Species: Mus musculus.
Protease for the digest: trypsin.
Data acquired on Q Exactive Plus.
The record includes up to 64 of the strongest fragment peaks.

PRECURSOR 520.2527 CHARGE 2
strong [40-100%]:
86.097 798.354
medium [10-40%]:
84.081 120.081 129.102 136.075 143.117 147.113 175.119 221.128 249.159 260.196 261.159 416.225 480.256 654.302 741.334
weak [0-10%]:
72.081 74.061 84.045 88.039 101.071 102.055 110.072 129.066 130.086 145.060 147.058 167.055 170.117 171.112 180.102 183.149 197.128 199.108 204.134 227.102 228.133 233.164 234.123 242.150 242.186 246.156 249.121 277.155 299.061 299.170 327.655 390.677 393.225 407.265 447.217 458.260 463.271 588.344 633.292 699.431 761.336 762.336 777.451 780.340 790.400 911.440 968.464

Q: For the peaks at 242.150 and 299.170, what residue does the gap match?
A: For a gap of 57.020, the match is glycine (G), with residue mass 57.021.

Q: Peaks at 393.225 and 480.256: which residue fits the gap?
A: Delta = 87.031; match: serine (S) (residue mass 87.032).

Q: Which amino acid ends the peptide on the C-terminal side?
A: R (arginine).

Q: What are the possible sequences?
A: AGLGSC(+71.04)SFAR
Posterior probability: 0.90
Could also be: n/a

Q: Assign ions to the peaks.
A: 86.097 = L/I immonium, 101.071 = a2, 120.081 = F immonium, 129.066 = b2, 143.117 = GL-CO internal, 145.060 = GS internal, 171.112 = GL internal, 175.119 = y1, 228.133 = GLG internal, 242.150 = b3, 246.156 = y2, 299.170 = b4, 327.655 = y5^2, 390.677 = y7-H2O^2, 393.225 = y3, 447.217 = y8-H2O^2, 480.256 = y4, 654.302 = y5, 741.334 = y6, 780.340 = y7-H2O, 798.354 = y7, 911.440 = y8, 968.464 = y9

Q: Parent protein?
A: Ran-binding protein 10 (Ranbp10, Q6VN19), residues 605 to 614.

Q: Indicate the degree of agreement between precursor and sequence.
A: That is an error of -0.8 ppm, since the calculated m/z is 520.2531.